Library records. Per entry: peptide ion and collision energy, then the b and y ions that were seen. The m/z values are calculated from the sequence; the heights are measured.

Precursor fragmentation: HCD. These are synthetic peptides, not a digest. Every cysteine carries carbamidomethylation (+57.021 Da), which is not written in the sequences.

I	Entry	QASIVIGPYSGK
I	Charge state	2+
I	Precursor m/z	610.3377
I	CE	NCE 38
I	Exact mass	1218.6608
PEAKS
  147.113(10) = y1
  200.103(24) = b2
  204.134(17) = y2
  287.135(10) = b3
  291.166(49) = y3
  400.219(2) = b4
  454.230(8) = y4
  499.287(1) = b5
  551.282(41) = y5
  608.304(100) = y6
  721.388(47) = y7
  820.456(28) = y8
  933.540(5) = y9
  1020.572(10) = y10
  1073.563(1) = b11
  1091.609(2) = y11
//

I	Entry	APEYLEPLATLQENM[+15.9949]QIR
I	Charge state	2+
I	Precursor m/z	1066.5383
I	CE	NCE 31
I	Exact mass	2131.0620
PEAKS
  169.097(24) = b2
  175.119(12) = y1
  288.203(4) = y2
  298.140(61) = b3
  416.262(5) = y3
  461.203(46) = b4
  563.297(3) = y4
  574.287(32) = b5
  677.340(10) = y5
  703.330(50) = b6
  715.377(12) = y12²⁺
  779.898(1) = y13²⁺
  800.383(3) = b7
  806.383(10) = y6
  913.467(5) = b8
  934.441(17) = y7
  984.504(9) = b9
  1031.020(1) = y17²⁺
  1047.525(15) = y8
  1148.573(23) = y9
  1198.635(1) = b11
  1219.610(20) = y10
  1332.694(7) = y11
  1429.747(100) = y12
  1455.737(1) = b13
  1558.789(23) = y13
  1671.873(8) = y14
  1834.937(2) = y15
  1963.979(1) = y16
//

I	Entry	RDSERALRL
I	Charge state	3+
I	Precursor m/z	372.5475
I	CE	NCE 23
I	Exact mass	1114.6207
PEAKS
  132.102(5) = y1
  236.666(3) = y4²⁺
  272.135(43) = b2
  288.203(5) = y2
  314.716(40) = y5²⁺
  322.659(24) = b5²⁺
  359.167(12) = b3
  379.238(3) = y6²⁺
  401.287(15) = y3
  414.720(12) = b7²⁺
  422.754(100) = y7²⁺
  472.324(31) = y4
  480.267(19) = y8²⁺
  488.210(31) = b4
  492.770(6) = b8²⁺
//

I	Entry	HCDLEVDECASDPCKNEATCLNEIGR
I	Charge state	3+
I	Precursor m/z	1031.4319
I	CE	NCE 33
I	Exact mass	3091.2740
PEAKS
  175.119(13) = y1
  232.140(24) = y2
  298.097(69) = b2
  345.224(25) = y3
  413.124(35) = b3
  435.177(3) = b7²⁺
  474.267(14) = y4
  499.698(4) = b8²⁺
  526.208(26) = b4
  588.310(21) = y5
  655.250(52) = b5
  702.849(13) = y12²⁺
  754.319(37) = b6
  782.864(10) = y13²⁺
  831.390(100) = y14²⁺
  861.425(28) = y7
  869.346(36) = b7
  888.904(5) = y15²⁺
  932.420(7) = y16²⁺
  962.472(42) = y8
  967.938(3) = y17²⁺
  998.388(22) = b8
  1033.510(54) = y9
  1047.954(10) = y18²⁺
  1112.475(7) = y19²⁺
  1158.419(9) = b9
  1162.552(39) = y10
  1169.989(10) = y20²⁺
  1219.523(9) = y21²⁺
  1229.456(10) = b10
  1276.595(73) = y11
  1284.044(6) = y22²⁺
  1316.488(7) = b11
  1340.586(8) = y23²⁺
  1398.099(9) = y24²⁺
  1404.690(19) = y12
  1431.515(51) = b12
  1478.115(8) = y25²⁺
  1564.721(9) = y13
  1661.773(46) = y14
  1863.832(5) = y16
//

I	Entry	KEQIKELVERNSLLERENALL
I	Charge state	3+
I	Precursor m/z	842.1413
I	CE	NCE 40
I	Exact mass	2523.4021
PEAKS
  132.102(10) = y1
  245.186(22) = y2
  258.145(42) = b2
  386.203(30) = b3
  499.287(18) = b4
  627.364(5) = b10²⁺
  714.402(29) = y12²⁺
  715.410(42) = y6
  778.923(14) = y13²⁺
  828.457(29) = y14²⁺
  844.452(22) = y7
  884.999(48) = y15²⁺
  949.521(50) = y16²⁺
  957.536(44) = y8
  1013.568(100) = y17²⁺
  1070.110(35) = y18²⁺
  1070.620(55) = y9
  1134.140(29) = y19²⁺
  1157.652(21) = y10
  1198.661(30) = y20²⁺
  1271.695(27) = y11
//

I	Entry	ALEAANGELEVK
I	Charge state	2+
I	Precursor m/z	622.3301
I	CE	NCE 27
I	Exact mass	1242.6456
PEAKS
  147.113(17) = y1
  185.128(100) = b2
  246.181(18) = y2
  314.171(46) = b3
  375.224(10) = y3
  385.208(21) = b4
  394.711(4) = y7²⁺
  430.230(4) = y8²⁺
  456.245(11) = b5
  465.748(2) = y9²⁺
  488.308(15) = y4
  530.269(8) = y10²⁺
  570.288(2) = b6
  586.812(5) = y11²⁺
  617.350(6) = y5
  674.372(36) = y6
  756.352(2) = b8
  788.415(54) = y7
  859.452(62) = y8
  930.489(84) = y9
  998.479(3) = b10
  1059.532(73) = y10
//

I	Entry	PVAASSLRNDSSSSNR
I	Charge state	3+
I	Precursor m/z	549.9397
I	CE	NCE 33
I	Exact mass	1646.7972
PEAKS
  175.119(2) = y1
  197.128(12) = b2
  268.166(5) = b3
  289.162(1) = y2
  339.203(1) = b4
  376.194(1) = y3
  426.235(1) = b5
  463.226(1) = y4
  506.265(1) = b10²⁺
  511.734(1) = y9²⁺
  549.781(4) = b11²⁺
  568.276(1) = y10²⁺
  611.792(2) = y11²⁺
  637.290(4) = y6
  655.308(11) = y12²⁺
  690.827(16) = y13²⁺
  726.345(100) = y14²⁺
  775.880(28) = y15²⁺
  866.360(1) = y8
//

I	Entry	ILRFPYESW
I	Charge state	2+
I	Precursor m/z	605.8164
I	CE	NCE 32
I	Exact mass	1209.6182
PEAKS
  205.097(87) = y1
  227.175(2) = b2
  265.676(2) = b4²⁺
  292.129(83) = y2
  314.202(5) = b5²⁺
  383.277(15) = b3
  395.734(2) = b6²⁺
  460.255(3) = b7²⁺
  503.771(3) = b8²⁺
  530.345(11) = b4
  627.398(3) = b5
  681.288(2) = y5
  790.461(22) = b6
  828.356(2) = y6
  919.504(100) = b7
  984.457(12) = y7
  1006.536(48) = b8
  1097.542(8) = y8
//

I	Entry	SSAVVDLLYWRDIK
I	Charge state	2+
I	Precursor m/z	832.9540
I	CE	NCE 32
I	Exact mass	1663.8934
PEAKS
  147.113(22) = y1
  175.071(6) = b2
  246.108(65) = b3
  260.197(35) = y2
  345.177(71) = b4
  375.224(4) = y3
  444.245(13) = b5
  531.325(16) = y4
  553.821(6) = y8²⁺
  559.272(16) = b6
  611.335(5) = y9²⁺
  660.869(13) = y10²⁺
  672.356(13) = b7
  710.403(12) = y11²⁺
  717.404(34) = y5
  745.922(11) = y12²⁺
  785.440(5) = b8
  789.438(5) = y13²⁺
  880.468(79) = y6
  993.552(69) = y7
  1106.636(55) = y8
  1221.663(100) = y9
  1290.684(4) = b11
  1320.731(87) = y10
  1405.711(37) = b12
  1419.799(9) = y11
  1490.837(5) = y12
  1518.795(5) = b13
//

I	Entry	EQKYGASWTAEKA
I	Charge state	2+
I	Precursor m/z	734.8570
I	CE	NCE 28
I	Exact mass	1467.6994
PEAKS
  218.150(43) = y2
  258.108(34) = b2
  347.193(20) = y3
  386.203(7) = b3
  418.230(24) = y4
  519.277(30) = y5
  549.267(25) = b4
  606.306(81) = y11²⁺
  626.286(4) = b11²⁺
  670.336(19) = y12²⁺
  677.325(10) = b6
  690.333(20) = b12²⁺
  705.357(12) = y6
  792.389(28) = y7
  863.426(13) = y8
  920.447(89) = y9
  1051.484(4) = b9
  1083.510(100) = y10
  1122.521(12) = b10
  1211.605(34) = y11
  1251.564(15) = b11
//

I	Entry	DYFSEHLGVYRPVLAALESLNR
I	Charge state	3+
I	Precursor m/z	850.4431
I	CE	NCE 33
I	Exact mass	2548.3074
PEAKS
  175.119(16) = y1
  279.098(32) = b2
  426.166(7) = b3
  489.278(8) = y4
  618.321(8) = y5
  669.896(8) = y12²⁺
  731.405(5) = y6
  751.428(14) = y13²⁺
  779.299(17) = b6
  800.962(6) = y14²⁺
  802.442(7) = y7
  829.473(100) = y15²⁺
  873.479(14) = y8
  886.015(57) = y16²⁺
  892.384(11) = b7
  909.962(7) = b16²⁺
  949.405(5) = b8
  954.544(59) = y17²⁺
  986.563(6) = y9
  1019.066(25) = y18²⁺
  1062.582(52) = y19²⁺
  1136.116(22) = y20²⁺
  1182.684(14) = y11
//

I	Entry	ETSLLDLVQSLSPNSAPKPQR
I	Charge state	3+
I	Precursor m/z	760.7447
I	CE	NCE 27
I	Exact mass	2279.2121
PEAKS
  175.119(3) = y1
  231.098(9) = b2
  318.130(11) = b3
  400.230(10) = y3
  431.214(11) = b4
  497.775(19) = y9²⁺
  541.291(30) = y10²⁺
  544.298(7) = b5
  597.833(17) = y11²⁺
  625.378(14) = y5
  641.349(54) = y12²⁺
  659.325(7) = b6
  705.378(84) = y13²⁺
  754.913(78) = y14²⁺
  772.409(8) = b7
  783.447(3) = y7
  811.455(35) = y15²⁺
  868.968(100) = y16²⁺
  871.477(5) = b8
  897.490(3) = y8
  925.510(56) = y17²⁺
  982.052(13) = y18²⁺
  994.543(16) = y9
  1025.568(31) = y19²⁺
  1081.575(10) = y10
  1194.659(3) = y11
  1281.691(4) = y12
  1409.750(2) = y13
//